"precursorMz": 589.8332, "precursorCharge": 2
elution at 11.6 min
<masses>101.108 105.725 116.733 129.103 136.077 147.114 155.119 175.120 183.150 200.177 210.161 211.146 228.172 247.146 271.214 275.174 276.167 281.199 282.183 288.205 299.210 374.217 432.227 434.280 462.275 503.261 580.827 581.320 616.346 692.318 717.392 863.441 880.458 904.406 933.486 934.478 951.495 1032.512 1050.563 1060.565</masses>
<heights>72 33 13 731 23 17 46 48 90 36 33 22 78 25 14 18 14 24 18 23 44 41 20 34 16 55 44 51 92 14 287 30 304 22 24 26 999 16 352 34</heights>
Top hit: KVAYTIEQAR (high, 99%)
Molecular formula: C52H87N15O16 | Mass error: +5.4 ppm | Cleavages seen: 8 of 9 | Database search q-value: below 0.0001 | Residues the ladder does not order: Q8-A9
Assigned peaks:
- a1, 101.11
- imm. Y, 136.08
- y1, 175.12
- a2, 200.18
- b2-H2O, 210.16
- b2-NH3, 211.15
- b2, 228.17
- a3, 271.21
- b3-H2O, 281.20
- b3-NH3, 282.18
- b3, 299.21
- y3, 374.22
- a4, 434.28
- b4, 462.28
- y4, 503.26
- precursor-H2O^2+, 580.83
- precursor-NH3^2+, 581.32
- y5, 616.35
- y6, 717.39
- y7, 880.46
- y8-H2O, 933.49
- y8, 951.50
- y9, 1050.56

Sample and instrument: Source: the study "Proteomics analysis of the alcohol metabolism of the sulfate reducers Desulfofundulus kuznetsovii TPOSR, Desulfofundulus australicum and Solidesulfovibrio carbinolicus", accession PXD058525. Recorded for this sample: material: cells; genotype: wild type; treatment: electron donor: ethanol; dose: 20 mM; medium: sulfate basal medium with cobalt and vitamin B12; time: mid-exponential phase. The enzyme used for digestion was trypsin. Instrument and fragmentation method: Orbitrap Exploris 480, HCD.